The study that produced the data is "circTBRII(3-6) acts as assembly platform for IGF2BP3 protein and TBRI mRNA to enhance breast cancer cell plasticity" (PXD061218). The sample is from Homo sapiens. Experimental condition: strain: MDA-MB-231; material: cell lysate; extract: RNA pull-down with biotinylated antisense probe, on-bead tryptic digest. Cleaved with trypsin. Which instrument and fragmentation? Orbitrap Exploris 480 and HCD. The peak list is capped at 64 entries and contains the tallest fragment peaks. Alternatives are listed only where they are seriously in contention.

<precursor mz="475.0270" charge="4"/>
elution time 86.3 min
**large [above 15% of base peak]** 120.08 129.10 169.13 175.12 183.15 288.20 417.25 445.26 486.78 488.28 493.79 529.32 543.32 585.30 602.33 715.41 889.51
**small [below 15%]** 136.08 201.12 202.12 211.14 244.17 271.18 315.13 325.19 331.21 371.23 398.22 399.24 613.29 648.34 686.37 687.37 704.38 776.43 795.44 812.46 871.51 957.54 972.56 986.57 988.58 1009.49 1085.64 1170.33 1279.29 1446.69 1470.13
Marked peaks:
136.08	Imm-Y
175.12	y1
183.15	int. IP-28
211.14	int. IP
271.18	y2-17
288.20	y2
315.13	int. NAE
325.19	int. PIN
371.23	b3
398.22	y7-17^2
399.24	y3-18
417.25	y3
445.26	b7^2
488.28	y4
493.79	b8^2
543.32	b9^2
585.30	y5-17
602.33	y5
648.34	b5
715.41	y6
776.43	b6
795.44	y7-17
812.46	y7
871.51	b7-18
889.51	b7
986.57	b8
1085.64	b9
Leading candidate: KLENYKIPVPINAELR
ID confidence: confident
Calculated mass: 1896.0833 Da
Intensity explained: 65%
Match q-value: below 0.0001
Protein: TATA-binding protein-associated factor 172 (BTAF1, O14981)
Protein's organism: Homo sapiens
Neutral mass: 1896.079 Da
Order taken from the database: K1-E3, N4-Y5